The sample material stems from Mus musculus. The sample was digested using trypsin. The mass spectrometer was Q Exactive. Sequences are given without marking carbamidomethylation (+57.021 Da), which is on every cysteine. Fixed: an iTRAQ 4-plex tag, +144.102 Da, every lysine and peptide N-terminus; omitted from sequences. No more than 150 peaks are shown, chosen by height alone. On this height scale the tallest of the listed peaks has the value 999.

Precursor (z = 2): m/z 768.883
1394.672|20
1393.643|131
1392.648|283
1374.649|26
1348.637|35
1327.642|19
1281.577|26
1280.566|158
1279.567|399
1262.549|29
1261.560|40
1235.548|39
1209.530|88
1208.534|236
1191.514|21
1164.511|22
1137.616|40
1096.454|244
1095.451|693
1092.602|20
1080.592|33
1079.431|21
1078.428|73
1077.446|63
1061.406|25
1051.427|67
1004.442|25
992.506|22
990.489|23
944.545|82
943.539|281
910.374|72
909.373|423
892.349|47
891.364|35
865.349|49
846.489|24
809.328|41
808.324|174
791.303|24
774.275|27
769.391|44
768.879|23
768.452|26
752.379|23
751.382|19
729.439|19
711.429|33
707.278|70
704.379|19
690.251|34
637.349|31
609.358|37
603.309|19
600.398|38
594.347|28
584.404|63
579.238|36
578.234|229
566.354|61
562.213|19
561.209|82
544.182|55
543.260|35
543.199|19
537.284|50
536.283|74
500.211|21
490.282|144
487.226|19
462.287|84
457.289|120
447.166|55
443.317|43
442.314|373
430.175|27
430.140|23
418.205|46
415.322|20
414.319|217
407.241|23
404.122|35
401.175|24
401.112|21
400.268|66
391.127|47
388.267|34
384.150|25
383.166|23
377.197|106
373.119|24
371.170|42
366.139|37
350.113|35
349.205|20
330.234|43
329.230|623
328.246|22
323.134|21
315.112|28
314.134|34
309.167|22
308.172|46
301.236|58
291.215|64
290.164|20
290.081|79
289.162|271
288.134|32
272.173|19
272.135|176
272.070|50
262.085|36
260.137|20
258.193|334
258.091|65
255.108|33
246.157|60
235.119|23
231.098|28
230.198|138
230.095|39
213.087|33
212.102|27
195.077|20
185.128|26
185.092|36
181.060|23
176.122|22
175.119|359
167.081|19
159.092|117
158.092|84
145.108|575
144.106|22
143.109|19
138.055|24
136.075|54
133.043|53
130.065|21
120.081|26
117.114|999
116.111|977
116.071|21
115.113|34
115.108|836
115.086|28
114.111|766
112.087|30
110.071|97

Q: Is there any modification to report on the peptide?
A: No, there is none to report.

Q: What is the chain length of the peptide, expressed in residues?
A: The peptide is 11 residues long.

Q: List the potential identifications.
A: IAIWTTECENR
How sure: 99%

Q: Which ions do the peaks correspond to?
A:
Imm-R-NH3: 112.09
reporter: 114.11
reporter: 115.11
reporter: 115.11
reporter: 116.11
reporter: 117.11
Imm-C(cam): 133.04
intact tag: 145.11
y1-NH3: 158.09
Imm-W: 159.09
y1: 175.12
y1+i: 176.12
int AI: 185.13
int TE-H2O: 213.09
a1: 230.20
int TE: 231.10
b1: 258.19
int WT-CO: 260.14
int EC-CO: 262.09
int EC-H2O: 272.07
y2-NH3: 272.14
int WT: 288.13
y2: 289.16
int EC: 290.08
y2+i: 290.16
a2: 301.24
b2: 329.23
b2+i: 330.23
int TEC-H2O: 373.12
int TEC: 391.13
y3-NH3: 401.18
int CEN: 404.12
a3: 414.32
a3+i: 415.32
y3: 418.21
b3: 442.31
b3+i: 443.32
y4-NH3: 561.21
y4-NH3+i: 562.21
y4: 578.23
y4+i: 579.24
y5-NH3: 690.25
y5: 707.28
b5-H2O: 711.43
b5: 729.44
precursor^2: 768.88
y6-NH3: 791.30
y6: 808.32
y6+i: 809.33
y7-H2O: 891.36
y7-NH3: 892.35
y7: 909.37
y7+i: 910.37
y8-H2O: 1077.45
y8-NH3: 1078.43
y8-NH3+i: 1079.43
y8: 1095.45
y8+i: 1096.45
y9-NH3: 1191.51
y9: 1208.53
y9+i: 1209.53
y10-H2O: 1261.56
y10: 1279.57
y10+i: 1280.57
y10+2i: 1281.58